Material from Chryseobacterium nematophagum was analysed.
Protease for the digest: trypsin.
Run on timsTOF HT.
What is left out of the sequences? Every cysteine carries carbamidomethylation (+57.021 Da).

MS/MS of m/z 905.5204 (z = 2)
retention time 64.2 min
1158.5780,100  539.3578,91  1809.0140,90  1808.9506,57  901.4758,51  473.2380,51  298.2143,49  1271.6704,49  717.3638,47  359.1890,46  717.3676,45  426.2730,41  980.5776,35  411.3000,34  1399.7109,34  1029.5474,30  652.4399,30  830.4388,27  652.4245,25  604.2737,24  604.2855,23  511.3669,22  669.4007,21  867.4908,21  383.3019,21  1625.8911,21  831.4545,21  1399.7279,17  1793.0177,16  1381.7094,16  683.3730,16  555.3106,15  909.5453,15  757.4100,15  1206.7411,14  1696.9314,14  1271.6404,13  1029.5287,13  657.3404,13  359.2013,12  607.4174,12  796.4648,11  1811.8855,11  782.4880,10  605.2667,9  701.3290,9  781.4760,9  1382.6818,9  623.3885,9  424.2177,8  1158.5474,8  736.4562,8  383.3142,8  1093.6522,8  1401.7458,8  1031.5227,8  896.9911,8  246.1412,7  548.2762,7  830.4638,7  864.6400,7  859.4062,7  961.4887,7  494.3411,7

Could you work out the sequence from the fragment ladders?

The precursor, m/z 905.5204 with charge state 2+, has neutral mass 1809.026 Da.

y-ion series, C-terminus onward, starting at 19.018 (water plus a proton):
y? 359.1890: +340.1712 = residues not identified by this step
y? 473.2380: +114.0490 = N
y? 604.2737: +131.0357 = M
y? 717.3638: +113.0901 = L/I
y? 830.4388: +113.0750 = L/I
y? 901.4758: +71.0370 = A
y? 1029.5474: +128.0716 = Q
y? 1158.5780: +129.0306 = E
y? 1271.6704: +113.0924 = L/I
y? 1399.7279: +128.0575 = Q
y? 1625.8911: +226.1632 = perhaps L/I + L/I
y? 1696.9314: +71.0403 = A
Delta mass, final y ion to intact peptide (MH+): 113.10 = L/I

b series, N-terminal end first, starting from the mass of a proton (1.007):
b? 298.2143: +297.2070 = residues not identified by this step
b? 411.3000: +113.0857 = L/I
b? 539.3578: +128.0578 = Q
b? 652.4399: +113.0821 = L/I
b? 781.4760: +129.0361 = E
b? 909.5453: +128.0693 = Q
b? 980.5776: +71.0323 = A
b? 1093.6522: +113.0746 = L/I
b? 1206.7411: +113.0889 = L/I

The complement of y 1625.8911 lies 113.06 from b 298.2143: L/I

The steps fix LALLQLEQALLMN<340.1712>, where a mass stands for residues that they leave open. L stands for leucine or isoleucine, which have the same mass.

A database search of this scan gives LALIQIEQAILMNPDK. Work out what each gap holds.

PDK accounts for the 340.1712 gap (calc. 340.175).
Total: 1809.007 Da calculated, 1809.026 Da from the precursor.

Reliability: 99%
Annotated peaks: 298.2143 = b3; 359.1890 = y3; 383.3019 = a4; 411.3000 = b4; 426.2730 = int. ALIQ; 473.2380 = y4; 539.3578 = b5; 604.2737 = y5; 652.4399 = b6; 717.3638 = y6; 781.4760 = b7; 830.4388 = y7; 896.9911 = prec-17^2; 901.4758 = y8; 909.5453 = b8; 980.5776 = b9; 1029.5474 = y9; 1093.6522 = b10; 1158.5780 = y10; 1206.7411 = b11; 1271.6704 = y11; 1381.7094 = y12-18; 1382.6818 = y12-17; 1399.7279 = y12; 1625.8911 = y14; 1696.9314 = y15